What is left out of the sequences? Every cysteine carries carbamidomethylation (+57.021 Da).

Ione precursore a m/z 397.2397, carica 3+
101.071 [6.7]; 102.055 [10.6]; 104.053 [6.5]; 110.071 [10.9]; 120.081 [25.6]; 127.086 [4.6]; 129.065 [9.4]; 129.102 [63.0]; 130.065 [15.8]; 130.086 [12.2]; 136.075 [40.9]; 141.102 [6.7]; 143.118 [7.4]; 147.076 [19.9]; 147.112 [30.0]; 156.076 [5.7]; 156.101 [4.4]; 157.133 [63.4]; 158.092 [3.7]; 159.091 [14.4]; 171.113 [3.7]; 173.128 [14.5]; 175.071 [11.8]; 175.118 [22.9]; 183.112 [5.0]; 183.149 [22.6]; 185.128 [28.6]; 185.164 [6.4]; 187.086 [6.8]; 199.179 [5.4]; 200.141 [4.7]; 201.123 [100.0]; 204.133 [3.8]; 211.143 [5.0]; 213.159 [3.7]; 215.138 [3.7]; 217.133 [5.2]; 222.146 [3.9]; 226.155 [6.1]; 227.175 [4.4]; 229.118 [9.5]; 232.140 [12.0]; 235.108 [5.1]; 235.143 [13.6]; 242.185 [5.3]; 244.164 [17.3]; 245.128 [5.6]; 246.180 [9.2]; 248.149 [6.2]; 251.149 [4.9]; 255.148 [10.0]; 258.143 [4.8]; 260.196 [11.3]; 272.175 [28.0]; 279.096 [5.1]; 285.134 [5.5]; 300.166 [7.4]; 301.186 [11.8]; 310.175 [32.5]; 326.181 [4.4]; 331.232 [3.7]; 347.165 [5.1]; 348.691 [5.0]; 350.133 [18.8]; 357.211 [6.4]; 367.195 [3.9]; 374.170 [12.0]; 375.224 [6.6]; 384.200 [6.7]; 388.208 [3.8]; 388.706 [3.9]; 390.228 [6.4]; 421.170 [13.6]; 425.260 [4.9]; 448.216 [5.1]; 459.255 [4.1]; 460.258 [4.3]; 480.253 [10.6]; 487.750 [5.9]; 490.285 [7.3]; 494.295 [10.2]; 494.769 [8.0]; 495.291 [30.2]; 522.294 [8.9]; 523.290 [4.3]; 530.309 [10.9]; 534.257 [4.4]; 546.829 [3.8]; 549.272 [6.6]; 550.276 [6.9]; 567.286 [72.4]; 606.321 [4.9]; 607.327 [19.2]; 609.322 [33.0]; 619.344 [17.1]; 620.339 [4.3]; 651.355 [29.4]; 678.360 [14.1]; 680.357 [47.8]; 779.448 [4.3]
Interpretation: PISLKPEHIR (65%)
Annotated peaks:
y(5) 651.355
y(1) 175.118
a(2) 183.149
imm H 110.071
imm E 102.055
y(8)^2 490.285
y(6)^2 390.228
b(2) 211.143
y(3) 425.260
y(5)^2 326.181
y(6) 779.448
y(9)^2 546.829
y(1)-NH3 158.092

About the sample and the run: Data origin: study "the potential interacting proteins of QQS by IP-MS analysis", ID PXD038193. The biological material was derived from Arabidopsis thaliana. Sample details: material: anthers; time: flower stage 12-15; genotype: QQS overexpression (35S:QQS-Flag); extract: anti-FLAG immunoprecipitation. Proteolytic enzyme: trypsin. Spectra from LTQ, fragmentation method HCD.